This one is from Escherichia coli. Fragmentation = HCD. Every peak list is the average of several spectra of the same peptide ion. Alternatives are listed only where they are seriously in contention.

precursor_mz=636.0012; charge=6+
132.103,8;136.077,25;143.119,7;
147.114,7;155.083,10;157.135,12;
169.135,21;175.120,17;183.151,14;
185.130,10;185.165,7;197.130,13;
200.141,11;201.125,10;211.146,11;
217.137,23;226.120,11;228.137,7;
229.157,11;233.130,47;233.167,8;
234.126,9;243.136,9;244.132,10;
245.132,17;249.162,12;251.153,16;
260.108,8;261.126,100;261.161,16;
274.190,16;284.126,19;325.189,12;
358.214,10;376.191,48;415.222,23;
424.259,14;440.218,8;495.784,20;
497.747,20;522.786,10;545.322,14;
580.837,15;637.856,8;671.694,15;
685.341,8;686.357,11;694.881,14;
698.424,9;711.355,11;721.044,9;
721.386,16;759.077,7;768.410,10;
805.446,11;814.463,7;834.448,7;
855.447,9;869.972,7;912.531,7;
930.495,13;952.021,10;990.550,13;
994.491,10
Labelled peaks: y1 175.120 | y2 274.190 | y18^3 721.044 | b2 251.153 | b10 990.550 | b10^2 495.784 | b11^2 545.322 | b12^2 580.837 | b19^3 686.357 | y6-17 768.410 | internal GAV 228.137 | internal N[Deamidated]FL 376.191 | y18^3 isotope 721.386
Interpretation: LHALRVDGGAVAN[Deamidated]N[Deamidated]FLMQFQSDILGTRVERPEVR
Confidence in the match: 80%
Competing matches: something unlisted (20%)